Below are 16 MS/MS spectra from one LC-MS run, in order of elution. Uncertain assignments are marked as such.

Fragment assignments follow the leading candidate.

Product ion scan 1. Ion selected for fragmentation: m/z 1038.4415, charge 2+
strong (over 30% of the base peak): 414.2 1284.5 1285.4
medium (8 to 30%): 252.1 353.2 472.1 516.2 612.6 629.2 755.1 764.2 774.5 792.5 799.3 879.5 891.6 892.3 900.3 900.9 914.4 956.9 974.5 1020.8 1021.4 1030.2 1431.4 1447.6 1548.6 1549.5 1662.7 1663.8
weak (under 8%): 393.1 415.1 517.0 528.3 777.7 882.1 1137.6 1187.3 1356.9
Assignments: 799.3 -> y6 | 914.4 -> y7 +D | 1187.3 -> y10 +SGE | 1284.5 -> y11 +P | 1447.6 -> y12 +Y | 1548.6 -> y13 +T | 1662.7 -> y14 +N | 956.9 -> y16++ +IH | 414.2 -> b3 +YIH | 528.3 -> b4 +N | 629.2 -> b5 +T | 792.5 -> b6 +Y | 774.5 -> b6-H2O | 764.2 -> a6 | 900.3 -> y15++ or b15++ | 415.1 -> b3 iso1 | 1285.4 -> y11 iso1 | 1663.8 -> y14 iso1
Putative peptide: YIHNTYPSGEDQTEYCR
P(correct): 99%
Alternative assignments: none in contention
Measured neutral mass: 2074.868 Da
Residues the ladder does not order: I2-H3, S8-E10, Q12-R17

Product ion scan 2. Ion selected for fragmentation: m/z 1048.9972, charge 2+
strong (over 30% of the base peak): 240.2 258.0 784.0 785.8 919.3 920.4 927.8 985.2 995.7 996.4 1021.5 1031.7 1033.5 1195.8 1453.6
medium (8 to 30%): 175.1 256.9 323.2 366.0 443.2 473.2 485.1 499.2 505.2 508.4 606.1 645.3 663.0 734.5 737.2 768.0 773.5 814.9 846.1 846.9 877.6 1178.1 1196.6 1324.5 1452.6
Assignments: 175.1 -> y1 +R | 505.2 -> y4 +DNT | 606.1 -> y5 +T | 734.5 -> y6 +Q | 919.3 -> y8 +GQ | 1195.8 -> y10 +YI | 1324.5 -> y11 +E | 663.0 -> y11++ | 1452.6 -> y12 +Q | 645.3 -> b6 | 773.5 -> b7 +Q | 846.1 -> y14-H2O++ | 258.0 -> b3-H2O | 499.2 -> b5-H2O | 1196.6 -> y10 iso1
Putative peptide: TSSIQQQEYIGQQTDNTR
P(correct): 90%
Alternative assignments: none in contention
Measured neutral mass: 2095.980 Da
Residues the ladder does not order: T1-Q6, Y9-I10, G11-Q12, D15-T17

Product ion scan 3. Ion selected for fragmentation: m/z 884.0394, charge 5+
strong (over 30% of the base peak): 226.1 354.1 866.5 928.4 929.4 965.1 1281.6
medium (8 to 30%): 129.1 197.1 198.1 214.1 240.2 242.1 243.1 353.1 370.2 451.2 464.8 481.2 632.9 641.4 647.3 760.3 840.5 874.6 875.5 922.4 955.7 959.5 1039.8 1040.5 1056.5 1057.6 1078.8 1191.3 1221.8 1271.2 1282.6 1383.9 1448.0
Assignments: 647.3 -> y5 | 760.3 -> y6 +L | 928.4 -> y8 +PA | 464.8 -> y8++ | 1056.5 -> y9 +Q | 1281.6 -> y11 +PQ | 641.4 -> y11++ | 242.1 -> b2 +QL | 370.2 -> b3 +Q | 353.1 -> b3-NH3 | 481.2 -> b4-NH3 | 1221.8 -> b20-H2O++ | 214.1 -> a2 | 929.4 -> y8 iso1 | 1057.6 -> y9 iso1 | 1282.6 -> y11 iso1
Putative peptide: QLQQEQAYLMSLQHDHRPQQPPQQPQPQQPALSQQER
P(correct): 60%
Alternative assignments: none in contention
Measured neutral mass: 4415.161 Da

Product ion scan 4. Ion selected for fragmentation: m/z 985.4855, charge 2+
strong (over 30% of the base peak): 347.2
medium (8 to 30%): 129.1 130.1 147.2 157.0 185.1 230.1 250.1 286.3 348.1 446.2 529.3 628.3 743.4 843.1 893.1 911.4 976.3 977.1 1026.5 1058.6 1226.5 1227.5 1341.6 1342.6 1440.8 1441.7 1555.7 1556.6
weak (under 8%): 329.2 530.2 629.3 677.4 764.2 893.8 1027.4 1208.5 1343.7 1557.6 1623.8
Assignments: 147.2 -> y1 +K | 250.1 -> y2 +C | 1342.6 -> y11 | 1441.7 -> y12 +V | 1555.7 -> y13 +N | 843.1 -> y14++ +E | 157.0 -> b2 +VG | 286.3 -> b3 +E | 529.3 -> b5 +EN | 628.3 -> b6 +V | 129.1 -> a2 or y1-H2O | 530.2 -> b5 iso1 | 629.3 -> b6 iso1 | 1343.7 -> y11 iso1
Putative peptide: VGEENVHDILDRIETCK
P(correct): 98%
Alternative assignments: none in contention
Measured neutral mass: 1968.956 Da
Residues the ladder does not order: V1-G2, H7-T15

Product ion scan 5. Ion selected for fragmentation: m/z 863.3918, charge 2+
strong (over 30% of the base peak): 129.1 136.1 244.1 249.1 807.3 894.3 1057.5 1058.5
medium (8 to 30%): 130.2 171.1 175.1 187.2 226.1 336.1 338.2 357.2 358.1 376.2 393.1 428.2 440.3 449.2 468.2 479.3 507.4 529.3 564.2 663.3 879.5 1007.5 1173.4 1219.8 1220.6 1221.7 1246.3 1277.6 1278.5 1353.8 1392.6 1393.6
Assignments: 175.1 -> y1 +R | 338.2 -> y2 +Y | 663.3 -> y5 +PVE | 807.3 -> y7 +GS | 894.3 -> y8 +S | 1057.5 -> y9 +Y | 529.3 -> y9++ | 1220.6 -> y10 +Y | 1277.6 -> y11 +G | 1392.6 -> y12 +D | 171.1 -> b2 +IG | 449.2 -> b4 +YD | 136.1 -> imm. Y | 1058.5 -> y9 iso1 | 1221.7 -> y10 iso1 | 1278.5 -> y11 iso1 | 1393.6 -> y12 iso1
Putative peptide: IGYDGYYSGSPVEYR
P(correct): 99%
Alternative assignments: none in contention
Measured neutral mass: 1724.769 Da
Residues the ladder does not order: I1-G2, G9-S10, P11-E13

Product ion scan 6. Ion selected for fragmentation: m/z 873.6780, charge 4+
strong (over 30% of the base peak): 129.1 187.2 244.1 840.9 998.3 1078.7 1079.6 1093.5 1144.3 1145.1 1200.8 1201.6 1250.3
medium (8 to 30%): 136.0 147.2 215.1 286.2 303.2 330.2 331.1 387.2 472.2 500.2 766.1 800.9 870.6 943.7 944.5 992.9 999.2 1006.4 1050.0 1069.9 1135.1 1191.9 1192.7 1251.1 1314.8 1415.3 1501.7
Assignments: 147.2 -> y1 +K | 1006.4 -> y8 | 992.9 -> y17++ | 1050.0 -> y18++ +N | 1078.7 -> y19++ +G | 1144.3 -> y20++ +M | 1200.8 -> y21++ +I | 800.9 -> y21+++ | 1250.3 -> y22++ +V | 1415.3 -> y25++ +SDQ | 998.3 -> y26+++ +Y | 1093.5 -> y29+++ +DGI | 215.1 -> b2 +TL | 330.2 -> b3 +D | 387.2 -> b4 +G | 500.2 -> b5 +I | 129.1 -> y1-H2O | 1135.1 -> y20-H2O++ | 1191.9 -> y21-H2O++ | 870.6 -> y23-H2O+++ | 187.2 -> a2 | 472.2 -> a5 | 1069.9 -> y19-H2O++ or y19-NH3++ | 136.0 -> imm. Y
Putative peptide: TLDGIYSDQVIMGNSHTLVVARDETEQDKEK
P(correct): 90%
Alternative assignments: none in contention
Measured neutral mass: 3490.683 Da
Residues the ladder does not order: T1-L2, S7-Q9, S15-D23, E24-E30

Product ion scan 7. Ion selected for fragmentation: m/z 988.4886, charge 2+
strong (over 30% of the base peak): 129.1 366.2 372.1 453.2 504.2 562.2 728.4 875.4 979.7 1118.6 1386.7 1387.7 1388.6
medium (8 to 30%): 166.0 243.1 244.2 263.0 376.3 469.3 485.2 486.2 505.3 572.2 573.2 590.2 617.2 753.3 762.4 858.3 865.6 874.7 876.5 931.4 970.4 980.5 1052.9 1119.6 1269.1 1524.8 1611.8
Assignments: 1118.6 -> y9 | 617.2 -> y10++ +N | 1386.7 -> y12 +PG | 874.7 -> y15++ +HSH | 931.4 -> y16++ +I | 366.2 -> b3 +DIH | 453.2 -> b4 +S | 590.2 -> b5 +H | 858.3 -> b8 +PGN | 875.4 -> y7-NH3 | 753.3 -> y13-H2O++ | 865.6 -> y15-H2O++ | 572.2 -> b5-H2O | 562.2 -> a5 | 762.4 -> y6-NH3 or y13++ | 979.7 -> precursor-H2O++ | 876.5 -> y7-NH3 iso1 | 1119.6 -> y9 iso1
Putative peptide: DIHSHPGNPELWAFLSR
P(correct): 90%
Alternative assignments: none in contention
Measured neutral mass: 1974.963 Da
Residues the ladder does not order: P6-G7, P9-R17

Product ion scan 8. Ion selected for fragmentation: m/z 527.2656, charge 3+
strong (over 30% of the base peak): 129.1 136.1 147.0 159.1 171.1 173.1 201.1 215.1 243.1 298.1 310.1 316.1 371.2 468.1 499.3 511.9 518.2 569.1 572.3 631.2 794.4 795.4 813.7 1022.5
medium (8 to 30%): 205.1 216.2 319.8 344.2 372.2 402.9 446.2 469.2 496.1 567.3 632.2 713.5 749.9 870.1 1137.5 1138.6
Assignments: 147.0 -> y1 +K | 371.2 -> y3 +HS | 518.2 -> y4 +F | 631.2 -> y5 +I | 794.4 -> y6 +Y | 1022.5 -> y8 +PM | 511.9 -> y8++ | 1137.5 -> y9 +D | 569.1 -> y9++ | 243.1 -> b2 +LE | 344.2 -> b3 +T | 129.1 -> y1-H2O | 215.1 -> a2 | 316.1 -> a3 | 136.1 -> imm. Y | 632.2 -> y5 iso1 | 795.4 -> y6 iso1
Putative peptide: LETVDPMYIFHSK
P(correct): 99%
Alternative assignments: none in contention
Measured neutral mass: 1578.775 Da
Residues the ladder does not order: L1-E2, P6-M7, H11-S12

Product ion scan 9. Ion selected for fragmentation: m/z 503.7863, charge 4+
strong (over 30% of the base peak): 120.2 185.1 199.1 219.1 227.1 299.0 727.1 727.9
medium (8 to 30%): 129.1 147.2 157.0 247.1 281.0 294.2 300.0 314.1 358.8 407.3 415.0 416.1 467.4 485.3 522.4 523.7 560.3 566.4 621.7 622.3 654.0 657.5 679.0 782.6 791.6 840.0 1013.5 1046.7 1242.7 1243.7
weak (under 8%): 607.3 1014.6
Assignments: 147.2 -> y1 +K | 294.2 -> y2 +F | 407.3 -> y3 +L | 657.5 -> y5 +HL | 1013.5 -> y8 +DQL | 415.0 -> y10+++ +TK | 727.1 -> y12++ +PL | 485.3 -> y12+++ | 791.6 -> y13++ +E | 840.0 -> y14++ +P | 247.1 -> b2 +VF | 560.3 -> b5 +SPE | 129.1 -> y1-H2O | 782.6 -> y13-H2O++ | 219.1 -> a2 | 621.7 -> b11++ or y10++ | 1242.7 -> b11 or y10 | 120.2 -> imm. F | 1014.6 -> y8 iso1
Putative peptide: VFSPEPLTKDQLHLLFK
P(correct): 99%
Alternative assignments: none in contention
Measured neutral mass: 2011.116 Da
Residues the ladder does not order: V1-F2, P6-L7, T8-K9, D10-L12, H13-L14

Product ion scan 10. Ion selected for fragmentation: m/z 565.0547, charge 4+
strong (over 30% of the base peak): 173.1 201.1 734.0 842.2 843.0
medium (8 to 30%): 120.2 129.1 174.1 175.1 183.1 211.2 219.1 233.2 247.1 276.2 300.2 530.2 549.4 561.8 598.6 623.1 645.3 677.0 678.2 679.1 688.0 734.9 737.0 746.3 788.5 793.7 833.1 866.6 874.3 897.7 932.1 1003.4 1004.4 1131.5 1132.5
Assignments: 175.1 -> y1 +R | 530.2 -> y4 +FAH | 645.3 -> y5 +D | 746.3 -> y6 +T | 874.3 -> y7 +Q | 1003.4 -> y8 +E | 1131.5 -> y9 +K | 623.1 -> y10++ +L | 737.0 -> y12++ +VE | 793.7 -> y13++ +L | 842.2 -> y14++ +P | 561.8 -> y14+++ | 201.1 -> b2 +SL | 300.2 -> b3 +V | 833.1 -> y14-H2O++ | 183.1 -> b2-H2O | 173.1 -> a2 | 1004.4 -> y8 iso1
Putative peptide: SLVFQPLVELKEQTDFAHR
P(correct): 99%
Alternative assignments: none in contention
Measured neutral mass: 2256.190 Da
Residues the ladder does not order: S1-L2, F4-Q5, V8-E9, F16-H18

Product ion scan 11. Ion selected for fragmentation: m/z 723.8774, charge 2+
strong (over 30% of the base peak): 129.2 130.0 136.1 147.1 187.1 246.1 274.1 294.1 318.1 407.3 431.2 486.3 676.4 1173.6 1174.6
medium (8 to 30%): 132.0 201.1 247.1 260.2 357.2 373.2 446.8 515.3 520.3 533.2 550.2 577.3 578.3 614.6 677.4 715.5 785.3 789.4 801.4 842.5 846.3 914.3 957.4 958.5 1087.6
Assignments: 147.1 -> y1 +K | 260.2 -> y2 +I | 373.2 -> y3 +L | 486.3 -> y4 +L | 842.5 -> y7 +DLQ | 957.4 -> y8 +D | 1173.6 -> y10 +SE | 274.1 -> b2 +SW | 130.0 -> y1-NH3 | 578.3 -> y10-H2O++ | 246.1 -> a2 | 1174.6 -> y10 iso1
Putative peptide: SWSEDDLQLLIK
P(correct): 99%
Alternative assignments: none in contention
Measured neutral mass: 1445.740 Da
Residues the ladder does not order: S1-W2, S3-E4, D6-Q8

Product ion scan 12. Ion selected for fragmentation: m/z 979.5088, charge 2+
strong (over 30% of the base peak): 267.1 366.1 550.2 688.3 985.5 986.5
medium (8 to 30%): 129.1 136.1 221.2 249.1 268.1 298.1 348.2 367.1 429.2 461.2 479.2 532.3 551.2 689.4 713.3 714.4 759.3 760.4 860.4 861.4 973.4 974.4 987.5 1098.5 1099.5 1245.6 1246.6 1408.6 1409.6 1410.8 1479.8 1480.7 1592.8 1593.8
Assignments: 688.3 -> y6 | 759.3 -> y7 +A | 985.5 -> y9 +PE | 1098.5 -> y10 +L | 1245.6 -> y11 +F | 1408.6 -> y12 +Y | 1479.8 -> y13 +A | 1592.8 -> y14 +L | 267.1 -> b2 +EH | 366.1 -> b3 +V | 479.2 -> b4 +L | 550.2 -> b5 +A | 713.3 -> b6 +Y | 860.4 -> b7 +F | 973.4 -> b8 +L | 129.1 -> y1-H2O | 249.1 -> b2-H2O | 348.2 -> b3-H2O | 461.2 -> b4-H2O | 532.3 -> b5-H2O | 136.1 -> imm. Y | 367.1 -> b3 iso1 | 551.2 -> b5 iso1 | 689.4 -> y6 iso1 | 714.4 -> b6 iso1 | 861.4 -> b7 iso1 | 974.4 -> b8 iso1 | 986.5 -> y9 iso1 | 1099.5 -> y10 iso1 | 1246.6 -> y11 iso1 | 1480.7 -> y13 iso1
Putative peptide: EHVLAYFLPEAPAEMLK
P(correct): 99%
Alternative assignments: none in contention
Measured neutral mass: 1957.003 Da
Residues the ladder does not order: E1-H2, P9-E10, P12-K17

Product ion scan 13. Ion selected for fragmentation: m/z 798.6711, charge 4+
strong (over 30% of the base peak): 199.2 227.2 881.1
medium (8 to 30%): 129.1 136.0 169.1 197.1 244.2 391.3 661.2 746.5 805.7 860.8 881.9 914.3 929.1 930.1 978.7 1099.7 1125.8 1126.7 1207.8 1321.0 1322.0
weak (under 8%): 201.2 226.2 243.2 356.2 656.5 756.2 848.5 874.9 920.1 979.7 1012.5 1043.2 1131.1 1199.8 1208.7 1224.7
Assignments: 244.2 -> y2 +PK | 391.3 -> y3 +F | 746.5 -> y13++ | 860.8 -> y15++ +ID | 929.1 -> y16++ +H | 978.7 -> y17++ +V | 1043.2 -> y18++ +E | 1099.7 -> y19++ +L | 1207.8 -> y21++ +SE | 1321.0 -> y23++ +PE | 881.1 -> y23+++ | 227.2 -> b2 +IL | 356.2 -> b3 +E | 1131.1 -> b19++ | 129.1 -> y1-H2O | 226.2 -> y2-H2O | 920.1 -> y16-H2O++ | 199.2 -> a2 | 805.7 -> y21+++ or b21+++ | 136.0 -> imm. Y
Putative peptide: ILEPVPESELEVHIDQIYRPGSALDFPK
P(correct): 99%
Alternative assignments: none in contention
Measured neutral mass: 3190.655 Da
Residues the ladder does not order: P4-V5, P6-E7, S8-E9, I14-D15, Q16-R19, P20-D25, P27-K28

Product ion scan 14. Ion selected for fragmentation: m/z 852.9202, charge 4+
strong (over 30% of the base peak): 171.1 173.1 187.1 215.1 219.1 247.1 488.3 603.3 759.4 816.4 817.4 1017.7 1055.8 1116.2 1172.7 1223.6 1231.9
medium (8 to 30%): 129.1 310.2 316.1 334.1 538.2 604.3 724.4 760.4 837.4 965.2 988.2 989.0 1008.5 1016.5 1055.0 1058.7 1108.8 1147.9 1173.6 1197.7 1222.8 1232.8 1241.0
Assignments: 488.3 -> y4 | 603.3 -> y5 +D | 759.4 -> y7 +GV | 816.4 -> y8 +G | 1016.5 -> y10 +SL | 1172.7 -> y12 +GV | 988.2 -> y27+++ | 1055.0 -> y29+++ +SI | 247.1 -> b2 +DM | 334.1 -> b3 +S | 1017.7 -> b17++ | 1241.0 -> b22++ | 316.1 -> b3-H2O | 219.1 -> a2 | 604.3 -> y5 iso1 | 760.4 -> y7 iso1 | 817.4 -> y8 iso1 | 1173.6 -> y12 iso1
Putative peptide: DMSISNTTMDEFRQHLQTTGVSLGGVDLTVR
P(correct): 90%
Alternative assignments: none in contention
Measured neutral mass: 3407.652 Da
Residues the ladder does not order: D1-M2, S5-Q17, G20-V21, G25-V26, L28-R31

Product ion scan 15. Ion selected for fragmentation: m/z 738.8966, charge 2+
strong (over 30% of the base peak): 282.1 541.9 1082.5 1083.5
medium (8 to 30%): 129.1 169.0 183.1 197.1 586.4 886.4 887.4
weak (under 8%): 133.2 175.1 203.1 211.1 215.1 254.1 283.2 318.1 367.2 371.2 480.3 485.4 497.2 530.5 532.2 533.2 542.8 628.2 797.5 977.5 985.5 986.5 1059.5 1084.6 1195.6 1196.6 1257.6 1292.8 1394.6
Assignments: 175.1 -> y1 +R | 586.4 -> y4 +YTF | 886.4 -> y7 +SNV | 985.5 -> y8 +V | 1082.5 -> y9 +P | 541.9 -> y9++ | 1195.6 -> y10 +I | 1292.8 -> y11 +P | 282.1 -> b3 +(+42.01)-AAP | 254.1 -> a3 | 367.2 -> a4 | 887.4 -> y7 iso1 | 986.5 -> y8 iso1 | 1083.5 -> y9 iso1 | 1196.6 -> y10 iso1
Putative peptide: (+42.01)-AAPIPVSNVYTFR
P(correct): 99%
Alternative assignments: none in contention
Measured neutral mass: 1475.779 Da
Residues the ladder does not order: A1-A2, S7-V9, Y10-F12

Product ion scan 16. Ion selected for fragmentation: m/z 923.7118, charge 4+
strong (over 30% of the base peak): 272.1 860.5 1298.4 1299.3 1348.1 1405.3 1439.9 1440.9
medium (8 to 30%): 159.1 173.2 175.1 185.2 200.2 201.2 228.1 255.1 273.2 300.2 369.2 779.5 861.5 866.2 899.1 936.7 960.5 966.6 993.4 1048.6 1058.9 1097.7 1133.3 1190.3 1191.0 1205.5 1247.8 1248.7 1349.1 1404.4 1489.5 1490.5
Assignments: 175.1 -> y1 +R | 860.5 -> y7 | 966.6 -> y16++ | 1133.3 -> y19++ +AVY | 1190.3 -> y20++ +N | 1247.8 -> y21++ +D | 1298.4 -> y22++ +T | 866.2 -> y22+++ | 1348.1 -> y23++ +V | 899.1 -> y23+++ | 1404.4 -> y24++ +L | 936.7 -> y24+++ | 1439.9 -> y25++ +A | 960.5 -> y25+++ | 1489.5 -> y26++ +V | 993.4 -> y26+++ | 300.2 -> b2 +WI | 369.2 -> b3-H2O | 272.1 -> a2 | 1097.7 -> b10 or y18++ | 159.1 -> imm. W | 861.5 -> y7 iso1
Putative peptide: WISLNTVALVTDNAVYHWSMEGESQPVKVFDR
P(correct): 90%
Alternative assignments: none in contention
Measured neutral mass: 3690.818 Da
Residues the ladder does not order: W1-I2, S3-T6, A14-Y16, H17-Q25, P26-D31

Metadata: Taxonomy: Xenopus laevis. The study asks why the histone variant H3.3, and in particular its serine 31, is required for Xenopus gastrulation. Biotinylated H3.3 N-terminal tail peptides (wild type, S31A, phospho-mimic S31D) were used as baits in pull-downs from interphase or mitotic Xenopus egg extracts to identify proteins attracted or repelled by the S31 change. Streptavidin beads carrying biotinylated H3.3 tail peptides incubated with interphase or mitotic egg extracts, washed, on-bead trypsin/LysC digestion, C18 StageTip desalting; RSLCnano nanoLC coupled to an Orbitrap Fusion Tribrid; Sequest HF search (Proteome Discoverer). Protease used: trypsin. MS2 fragmentation method: HCD. Expect fragment mass errors of up to 0.5 m/z.